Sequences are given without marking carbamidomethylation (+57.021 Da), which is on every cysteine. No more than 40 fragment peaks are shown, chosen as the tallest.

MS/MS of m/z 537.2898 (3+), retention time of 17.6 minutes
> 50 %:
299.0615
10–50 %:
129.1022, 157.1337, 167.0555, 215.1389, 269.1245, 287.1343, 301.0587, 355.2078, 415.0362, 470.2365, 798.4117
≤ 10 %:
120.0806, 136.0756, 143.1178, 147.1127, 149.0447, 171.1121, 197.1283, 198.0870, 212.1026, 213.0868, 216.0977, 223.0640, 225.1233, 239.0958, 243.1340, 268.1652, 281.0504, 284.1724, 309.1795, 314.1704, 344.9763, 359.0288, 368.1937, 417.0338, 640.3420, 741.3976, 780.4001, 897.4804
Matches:
1) ELAIGGTAVGTGLN(deam)AHK | high, 99%
PTMs: deamidation on N14; Molecular formula: C69H116N20O24; Precursor error: +0.3 ppm; Matched intensity: 37%; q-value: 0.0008; Protein match: Fumarate hydratase class II (fumC, O25883); Position in protein: 223-239; Organism: Helicobacter pylori; Order not shown by the fragments: E1-L2, I4-A8, G10-T11, G12-L13
Peak assignments: {"147.1127": "y(1) +K", "284.1724": "y(2) +H", "355.2078": "y(3) +A", "470.2365": "y(4) +N(deam)", "640.3420": "y(6) +GL", "798.4117": "y(8) +GT", "897.4804": "y(9) +V", "243.1340": "b(2) +EL", "314.1704": "b(3) +A", "129.1022": "y(1)-18", "780.4001": "y(8)-18", "225.1233": "b(2)-18", "215.1389": "a(2)", "198.0870": "internal GGT-18", "216.0977": "internal GGT", "287.1343": "internal GGTA"}

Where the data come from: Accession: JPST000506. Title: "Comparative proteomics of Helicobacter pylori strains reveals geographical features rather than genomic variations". Sample conditions: organism: Helicobacter pylori. Proteolysis was carried out with trypsin.